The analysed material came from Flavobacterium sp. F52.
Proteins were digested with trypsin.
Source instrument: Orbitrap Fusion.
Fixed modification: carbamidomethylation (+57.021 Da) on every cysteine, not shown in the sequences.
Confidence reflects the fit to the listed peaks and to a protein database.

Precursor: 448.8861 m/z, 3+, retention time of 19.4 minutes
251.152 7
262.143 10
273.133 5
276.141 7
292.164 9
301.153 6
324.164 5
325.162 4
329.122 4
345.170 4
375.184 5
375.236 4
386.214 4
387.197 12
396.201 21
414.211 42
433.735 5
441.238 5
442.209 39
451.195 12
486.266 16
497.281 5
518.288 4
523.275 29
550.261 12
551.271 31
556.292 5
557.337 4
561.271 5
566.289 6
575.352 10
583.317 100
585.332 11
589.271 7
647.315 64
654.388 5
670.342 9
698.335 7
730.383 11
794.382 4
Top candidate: HLYHFPVM(ox)ER
Estimated confidence: high
Mods: oxidation on M8
Elemental formula: C62H89N17O15S
Explained intensity: 72%
Cleavages seen: 6 of 9
Matched peaks:
251.152  b2
276.141  b4++
292.164  y5-CH4SO++
324.164  y5++
386.214  a3
387.197  y3-CH4SO
396.201  b3-H2O
414.211  b3
451.195  y3
486.266  y4-CH4SO
523.275  a4
550.261  y4
551.271  b4
583.317  y5-CH4SO
647.315  y5
670.342  a5
698.335  b5
730.383  y6-CH4SO
794.382  y6